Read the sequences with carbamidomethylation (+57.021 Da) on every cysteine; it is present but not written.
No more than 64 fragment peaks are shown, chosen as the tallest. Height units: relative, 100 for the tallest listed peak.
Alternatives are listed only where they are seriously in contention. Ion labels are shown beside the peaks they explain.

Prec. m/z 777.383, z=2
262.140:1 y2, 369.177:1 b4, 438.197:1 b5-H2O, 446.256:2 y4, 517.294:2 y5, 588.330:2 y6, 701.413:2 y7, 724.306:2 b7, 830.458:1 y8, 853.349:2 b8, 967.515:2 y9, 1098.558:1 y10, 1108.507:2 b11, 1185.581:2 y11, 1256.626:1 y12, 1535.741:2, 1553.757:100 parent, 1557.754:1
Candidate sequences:
  [Gln->pyro-Glu]-QSVASMHEIAAALDK (confidence 99%)
Mods: cyclisation to pyroglutamate on the N-terminus
Molecular formula: C66H108N18O23S
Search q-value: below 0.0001
Protein: Uncharacterized protein (Amuc_0793, B2UQ92)
Location: 32-46
Species: Akkermansia muciniphila
Neutral mass: 1552.751 Da

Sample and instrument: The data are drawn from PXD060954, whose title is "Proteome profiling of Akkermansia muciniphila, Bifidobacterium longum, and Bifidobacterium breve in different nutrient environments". Organism(s): Akkermansia muciniphila ATCC BAA-835. Sample conditions: strain: ATCC BAA-835; treatment: monoculture; medium: BHI base medium; material: cell pellet; time: 24 h. Enzyme used for proteolysis: trypsin. Spectra from timsTOF Pro.